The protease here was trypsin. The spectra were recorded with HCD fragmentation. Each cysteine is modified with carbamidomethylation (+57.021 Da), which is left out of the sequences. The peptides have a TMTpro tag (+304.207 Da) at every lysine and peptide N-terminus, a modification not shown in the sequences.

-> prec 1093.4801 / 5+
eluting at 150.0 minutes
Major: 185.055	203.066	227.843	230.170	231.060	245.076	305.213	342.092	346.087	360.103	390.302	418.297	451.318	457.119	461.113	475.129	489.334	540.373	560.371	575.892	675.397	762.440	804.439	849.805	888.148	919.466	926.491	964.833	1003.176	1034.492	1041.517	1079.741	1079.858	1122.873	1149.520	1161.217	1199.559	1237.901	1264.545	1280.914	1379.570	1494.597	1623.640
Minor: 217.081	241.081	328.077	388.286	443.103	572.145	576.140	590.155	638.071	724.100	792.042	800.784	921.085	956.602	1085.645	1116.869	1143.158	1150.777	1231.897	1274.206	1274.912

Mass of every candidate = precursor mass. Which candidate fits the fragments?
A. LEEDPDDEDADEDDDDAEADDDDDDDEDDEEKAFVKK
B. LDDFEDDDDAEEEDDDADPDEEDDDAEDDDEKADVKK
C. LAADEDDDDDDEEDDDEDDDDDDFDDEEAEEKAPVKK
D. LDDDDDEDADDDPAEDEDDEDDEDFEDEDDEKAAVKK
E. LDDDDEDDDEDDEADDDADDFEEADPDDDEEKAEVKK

Answer: C (LAADEDDDDDDEEDDDEDDDDDDFDDEEAEEKAPVKK).

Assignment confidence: confident
Annotation: [(203.07, "int. DD-CO"), (217.08, "int. DE-CO"), (231.06, "int. DD"), (245.08, "int. DE"), (305.21, "intact tag"), (342.09, "int. DED-H2O"), (346.09, "int. DDD"), (360.10, "int. DED"), (390.30, "a(1)"), (418.30, "b(1)"), (451.32, "y(1)"), (461.11, "int. DDDD"), (475.13, "int. DEDD"), (489.33, "b(2)"), (540.37, "y(4) 2+"), (560.37, "b(3)"), (575.89, "y(5) 2+"), (638.07, "y(9) 3+"), (675.40, "b(4)"), (724.10, "y(11) 3+"), (762.44, "y(12) 3+"), (792.04, "y(6) 2+"), (800.78, "y(13) 3+"), (804.44, "b(5)"), (849.81, "y(14) 3+"), (888.15, "y(15) 3+"), (919.47, "b(6)"), (921.09, "y(8) 2+"), (926.49, "y(16) 3+"), (956.60, "y(9) 2+"), (964.83, "y(17) 3+"), (1003.18, "y(18) 3+"), (1034.49, "b(7)"), (1041.52, "y(19) 3+"), (1079.74, "y(4)"), (1079.86, "y(20) 3+"), (1085.65, "y(11) 2+"), (1122.87, "y(21) 3+"), (1143.16, "y(12) 2+"), (1149.52, "b(8)"), (1150.78, "y(5)"), (1161.22, "y(22) 3+"), (1199.56, "y(23) 3+"), (1237.90, "y(24) 3+"), (1264.55, "b(9)"), (1274.21, "y(14) 2+"), (1280.91, "y(25) 3+"), (1379.57, "b(10)"), (1494.60, "b(11)"), (1623.64, "b(12)")]